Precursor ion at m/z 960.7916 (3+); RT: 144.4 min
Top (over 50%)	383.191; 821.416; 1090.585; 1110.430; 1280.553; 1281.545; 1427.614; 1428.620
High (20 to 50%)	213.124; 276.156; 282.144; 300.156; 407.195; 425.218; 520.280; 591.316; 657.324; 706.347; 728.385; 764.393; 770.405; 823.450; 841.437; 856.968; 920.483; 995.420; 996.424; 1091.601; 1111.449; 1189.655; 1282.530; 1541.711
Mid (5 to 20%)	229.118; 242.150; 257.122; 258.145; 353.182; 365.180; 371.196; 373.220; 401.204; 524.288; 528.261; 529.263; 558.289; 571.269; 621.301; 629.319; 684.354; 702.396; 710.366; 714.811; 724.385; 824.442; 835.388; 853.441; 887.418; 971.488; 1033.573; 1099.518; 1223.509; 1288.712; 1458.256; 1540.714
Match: [Acetyl]-AVSTQQLAEELQIFGLDC[Carbamidomethyl]EDALMEK
ID confidence: 0.99
PTMs: acetylation on the N-terminus and carbamidomethylation on C18 | Theoretical neutral mass: 2879.3569 Da | Error: -1.4 ppm | Share of listed intensity explained: 61% | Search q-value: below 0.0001 | Protein: DNA polymerase alpha subunit B (Pola2, G3IIW2) | Protein positions: 2-26 | Species: Cricetulus griseus | Neutral mass: 2879.353 Da | Stretches of unproven order: A1-V2, L11-Q12, E24-K25
Fragment annotation:
b2+ 213.12
internal-QL 242.15
internal-QQ 257.12
y2-H2O+ 258.15
y2+ 276.16
b3-H2O+ 282.14
b3+ 300.16
internal-ELQ-H2O 353.18
internal-ELQ 371.20
b4-H2O+ 383.19
b4+ 401.20
y3+ 407.20
y4+ 520.28
b5+ 529.26
y5+ 591.32
b6+ 657.32
y6+ 706.35
b7+ 770.41
y7+ 835.39
b8+ 841.44
y8+ 995.42
y8+ M+1 996.42
b10+ 1099.52
y9+ 1110.43
y10+ 1223.51
y11+ 1280.55
y11+ M+1 1281.55
y12+ 1427.61
y12+ M+1 1428.62
y13+ 1540.71
y13+ M+1 1541.71
Likely also present: EVVEAVTIVETPPMVVVGIVGYVETPR, charge 3, m/z 961.52; its peaks: b2+ 229.12, y3+ 373.22, b7+ 728.39, y6+ 764.39, y7+ 821.42, y8+ 920.48, y9+ 1033.57, y10+ 1090.59, y11+ 1189.66

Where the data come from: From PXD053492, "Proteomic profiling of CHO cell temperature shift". The sample originates from Cricetulus griseus. Sample conditions: strain: CHO-K1 (monoclonal antibody producing); material: cells; medium: SFM-II; treatment: temperature shift to 31 °C. Proteins were subjected to digestion with trypsin. Run on Orbitrap Eclipse, fragmented with HCD.